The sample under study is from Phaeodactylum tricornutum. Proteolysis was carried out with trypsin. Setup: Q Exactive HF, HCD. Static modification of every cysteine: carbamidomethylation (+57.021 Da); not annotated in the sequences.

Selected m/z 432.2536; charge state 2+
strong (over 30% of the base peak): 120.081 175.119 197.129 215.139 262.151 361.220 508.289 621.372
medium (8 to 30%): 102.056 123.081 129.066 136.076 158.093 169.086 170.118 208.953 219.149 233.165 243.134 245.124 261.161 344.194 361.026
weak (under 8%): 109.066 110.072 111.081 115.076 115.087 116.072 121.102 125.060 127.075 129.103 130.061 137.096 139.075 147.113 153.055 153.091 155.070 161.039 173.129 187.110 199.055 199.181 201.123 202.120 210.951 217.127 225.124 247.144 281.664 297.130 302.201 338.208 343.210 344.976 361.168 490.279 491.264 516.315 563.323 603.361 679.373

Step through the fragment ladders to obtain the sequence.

Given a precursor m/z of 432.2536 and a charge of 2+, the neutral mass equals 862.493 Da.

y series, read from the C-terminus, starting from water plus a proton (19.018):
y1 175.119: +156.101 = R
y2 262.151: +87.032 = S
y3 361.220: +99.069 = V
y4 508.289: +147.069 = F
y5 621.372: +113.083 = L/I
Delta (MH+ - last y): 242.13 = a gap that may be E + L/I, or K + N (this step gives no order)

Putting the steps together: <gap 242.13>LFVSR. This is not a full sequence. Each L may be isoleucine.

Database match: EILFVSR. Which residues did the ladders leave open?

242.13 = EI (calculated 242.127)
Its calculated mass is 862.491 Da, and the precursor gives 862.493.

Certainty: 99%
Assigned peaks: 102.06 = a1+, 120.08 = immonium F, 158.09 = y1-NH3+, 175.12 = y1+, 215.14 = a2+, 219.15 = int(FV-CO), 225.12 = b2-H2O+, 233.17 = int(LF-CO), 243.13 = b2+, 245.12 = y2-NH3+, 247.14 = int(FV), 261.16 = int(LF), 262.15 = y2+, 338.21 = b3-H2O+, 343.21 = y3-H2O+, 344.19 = y3-NH3+, 361.22 = y3+, 490.28 = y4-H2O+, 491.26 = y4-NH3+, 508.29 = y4+, 603.36 = y5-H2O+, 621.37 = y5+